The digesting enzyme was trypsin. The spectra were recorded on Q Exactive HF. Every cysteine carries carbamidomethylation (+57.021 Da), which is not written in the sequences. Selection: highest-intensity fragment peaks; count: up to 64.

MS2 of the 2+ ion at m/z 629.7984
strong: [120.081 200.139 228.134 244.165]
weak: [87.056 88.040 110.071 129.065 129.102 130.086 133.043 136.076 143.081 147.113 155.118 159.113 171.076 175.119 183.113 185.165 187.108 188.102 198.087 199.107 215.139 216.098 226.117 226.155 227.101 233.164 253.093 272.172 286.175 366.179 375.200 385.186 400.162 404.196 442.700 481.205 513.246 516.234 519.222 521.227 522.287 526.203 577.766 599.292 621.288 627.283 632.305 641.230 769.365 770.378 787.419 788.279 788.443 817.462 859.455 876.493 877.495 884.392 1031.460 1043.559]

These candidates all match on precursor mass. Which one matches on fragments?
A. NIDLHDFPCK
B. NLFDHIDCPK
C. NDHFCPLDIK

B.

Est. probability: 0.99
Peak identities:
ion	m/z
y1	147.11
y2	244.17
y3	404.20
y4	519.22
y5	632.31
y6	769.37
y6(2+)	385.19
y7	884.39
y7(2+)	442.70
y8	1031.46
y8(2+)	516.23
b2	228.13
b3	375.20
b5	627.28
y1-H2O	129.10
y1-NH3	130.09
y2-H2O	226.16
a1	87.06
a2	200.14
a5	599.29
precursor-NH3(2+)	621.29
internal DH	253.09
internal DHI	366.18
internal FDH	400.16
internal DHID	481.21
internal LFDH	513.25
internal HIDC	526.20
immonium D	88.04
immonium H	110.07
immonium F	120.08
immonium C(cam)	133.04